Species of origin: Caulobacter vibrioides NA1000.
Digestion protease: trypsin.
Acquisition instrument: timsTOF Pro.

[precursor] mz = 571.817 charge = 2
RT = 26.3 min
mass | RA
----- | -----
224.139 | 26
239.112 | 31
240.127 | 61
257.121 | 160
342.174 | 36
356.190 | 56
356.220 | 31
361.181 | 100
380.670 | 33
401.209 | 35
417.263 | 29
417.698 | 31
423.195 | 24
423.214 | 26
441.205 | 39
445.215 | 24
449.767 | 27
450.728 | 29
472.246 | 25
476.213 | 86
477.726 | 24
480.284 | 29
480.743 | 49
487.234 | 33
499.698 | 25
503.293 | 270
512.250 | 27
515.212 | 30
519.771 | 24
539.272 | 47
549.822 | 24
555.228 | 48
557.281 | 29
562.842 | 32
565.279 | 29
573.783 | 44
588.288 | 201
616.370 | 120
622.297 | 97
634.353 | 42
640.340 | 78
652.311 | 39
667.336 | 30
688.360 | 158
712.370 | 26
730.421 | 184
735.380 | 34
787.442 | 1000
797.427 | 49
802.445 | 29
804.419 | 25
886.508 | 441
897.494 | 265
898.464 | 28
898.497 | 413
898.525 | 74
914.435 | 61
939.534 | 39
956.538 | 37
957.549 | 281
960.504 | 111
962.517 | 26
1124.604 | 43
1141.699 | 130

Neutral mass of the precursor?
1141.619 Da, where the mass equals 2 times (m/z − 1.00728).

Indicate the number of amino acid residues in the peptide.
Its length is 12 residues.

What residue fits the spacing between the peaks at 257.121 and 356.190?
The two peaks differ by 99.069; this matches valine (V), residue mass 99.068.

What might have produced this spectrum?
NAAVGNLSGIAR
Match probability: 99%

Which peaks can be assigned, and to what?
y8 at 787.442, y9 at 886.508, y10 at 957.549, y5 at 503.293, b10 at 897.494, y7 at 730.421, b3 at 257.121, y6 at 616.370, b7 at 640.340, b4 at 356.190, y10-18 at 939.534, internal AVGN at 342.174, b3-18 at 239.112

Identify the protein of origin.
OAR protein (CCNA_00974, A0A0H3C6X0), residues 433 to 444.